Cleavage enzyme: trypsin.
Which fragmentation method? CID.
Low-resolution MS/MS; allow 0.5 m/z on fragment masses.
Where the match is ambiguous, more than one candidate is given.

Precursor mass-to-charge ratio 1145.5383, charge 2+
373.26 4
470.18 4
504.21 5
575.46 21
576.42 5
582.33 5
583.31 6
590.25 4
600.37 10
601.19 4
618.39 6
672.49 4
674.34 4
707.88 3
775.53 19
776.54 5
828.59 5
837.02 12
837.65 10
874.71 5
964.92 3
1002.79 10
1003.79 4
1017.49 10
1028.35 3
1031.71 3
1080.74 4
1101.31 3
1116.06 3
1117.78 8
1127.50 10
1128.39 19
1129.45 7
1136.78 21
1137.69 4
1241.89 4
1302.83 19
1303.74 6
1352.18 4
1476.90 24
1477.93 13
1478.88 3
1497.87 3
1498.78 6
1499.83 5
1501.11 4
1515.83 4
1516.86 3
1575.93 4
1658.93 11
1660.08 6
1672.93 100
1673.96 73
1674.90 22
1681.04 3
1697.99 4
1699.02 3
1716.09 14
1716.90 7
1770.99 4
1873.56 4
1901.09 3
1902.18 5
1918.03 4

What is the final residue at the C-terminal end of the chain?
Arginine, written R.

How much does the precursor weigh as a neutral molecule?
2289.062 Da [(m/z − 1.00728) × 2].

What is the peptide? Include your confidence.
QEC[Carbamidomethyl]SIPVC[Propionamide]GQDQVTVAMTPR (confidence 90%)

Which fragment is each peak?
y3 (373.26) | y5 (575.46) | y5+i (576.42) | b5-H2O (600.37) | b5-H2O+i (601.19) | b5 (618.39) | y7 (775.53) | y7+i (776.54) | y15²⁺ (837.02) | y8 (874.71) | y9 (1002.79) | y9+i (1003.79) | y10 (1117.78) | p-H2O²⁺ (1136.78) | y12 (1302.83) | y12+i (1303.74) | y13 (1476.90) | y13+i (1477.93) | b13-H2O (1497.87) | b13-NH3 (1498.78) | b13-NH3+i (1499.83) | b13 (1515.83) | b13+i (1516.86) | y14 (1575.93) | y15 (1672.93) | y15+i (1673.96) | b15-H2O (1697.99) | b15 (1716.09) | b15+i (1716.90) | b17-NH3 (1901.09) | b17 (1918.03)

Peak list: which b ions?
b5, b13, b15 and b17.